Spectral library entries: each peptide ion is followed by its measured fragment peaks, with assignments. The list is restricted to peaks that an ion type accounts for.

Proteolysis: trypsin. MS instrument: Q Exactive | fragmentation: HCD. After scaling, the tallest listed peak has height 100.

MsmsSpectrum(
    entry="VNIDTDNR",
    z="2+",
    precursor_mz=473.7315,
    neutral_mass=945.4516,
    mzs=[72.081, 86.097, 87.056, 88.039, 175.118, 186.123, 197.091, 200.138, 214.117, 228.132, 272.134, 289.160, 343.156, 358.171, 367.174, 404.185, 505.233, 602.246, 603.235, 620.259, 715.325, 733.342, 830.362, 847.386],
    intensities=[100, 10, 1, 4, 5, 8, 20, 15, 68, 4, 4, 41, 1, 1, 1, 6, 40, 5, 2, 61, 2, 55, 8, 23],
    label=["immonium V", "immonium L/I", "immonium N", "immonium D", "y1", "a2", "b2-NH3", "internal-NI-CO", "b2", "internal-NI", "y2-NH3", "y2", "internal-NID", "y6-H2O(2+)", "y6(2+)", "y3", "y4", "y5-H2O", "y5-NH3", "y5", "y6-H2O", "y6", "y7-NH3", "y7"]
)
Chance of being right: 99%